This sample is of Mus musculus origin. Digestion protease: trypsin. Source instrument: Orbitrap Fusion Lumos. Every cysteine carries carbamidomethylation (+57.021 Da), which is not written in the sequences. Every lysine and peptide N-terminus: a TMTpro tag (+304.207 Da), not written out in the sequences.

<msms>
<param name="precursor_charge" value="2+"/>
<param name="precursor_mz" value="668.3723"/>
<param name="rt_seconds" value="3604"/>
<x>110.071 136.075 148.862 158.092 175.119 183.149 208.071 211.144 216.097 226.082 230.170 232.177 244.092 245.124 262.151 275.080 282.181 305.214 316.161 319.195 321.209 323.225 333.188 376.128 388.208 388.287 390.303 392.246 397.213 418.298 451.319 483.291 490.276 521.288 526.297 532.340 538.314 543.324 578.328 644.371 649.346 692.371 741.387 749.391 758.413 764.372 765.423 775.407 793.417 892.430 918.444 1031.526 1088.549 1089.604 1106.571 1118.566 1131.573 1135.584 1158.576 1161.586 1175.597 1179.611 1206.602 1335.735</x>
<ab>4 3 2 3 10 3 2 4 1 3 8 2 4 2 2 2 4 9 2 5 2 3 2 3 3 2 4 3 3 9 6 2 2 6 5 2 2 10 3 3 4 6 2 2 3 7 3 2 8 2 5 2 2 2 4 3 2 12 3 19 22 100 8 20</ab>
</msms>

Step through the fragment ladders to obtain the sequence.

Since the precursor at m/z 668.3723 has charge 2+, its neutral mass is 1334.730 Da.

y ions read from the C-terminal end; the starting point is water plus a proton (19.018):
y1 175.119: +156.101 = R
y2 262.151: +87.032 = S
y3 333.188: +71.037 = A
y5 543.324: +210.136 = maybe L/I + P; order not shown
y6 644.371: +101.047 = T
y7 758.413: +114.042 = N
y8 918.444: +160.031 = C(+57.02)
Delta (MH+ - last y): 417.29 = L/I with the terminal +304.21

Beginning at a proton (1.007), read the b ions from the N-terminus:
b1 418.298: +417.291 = L/I with the terminal +304.21
b2 578.328: +160.030 = C(+57.02)
b3 692.371: +114.043 = N
b4 793.417: +101.046 = T

So far the sequence reads LCNT[210.136 Da]ASR, with masses in place of the unread parts. Any L could be I.

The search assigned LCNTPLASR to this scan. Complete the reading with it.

210.136 = PL (calculated 210.137)
Peptide mass: 1334.730 Da (calculated).

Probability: 99%
Peak identities:
  158.09 y1-NH3
  175.12 y1
  245.12 y2-NH3
  262.15 y2
  282.18 PLA internal
  305.21 whole tag
  316.16 y3-NH3
  333.19 y3
  376.13 CNT internal
  390.30 a1
  418.30 b1
  526.30 y5-NH3
  543.32 y5
  578.33 b2
  644.37 y6
  692.37 b3
  741.39 y7-NH3
  758.41 y7
  765.42 a4
  775.41 b4-H2O
  793.42 b4
  918.44 y8
  1335.74 prec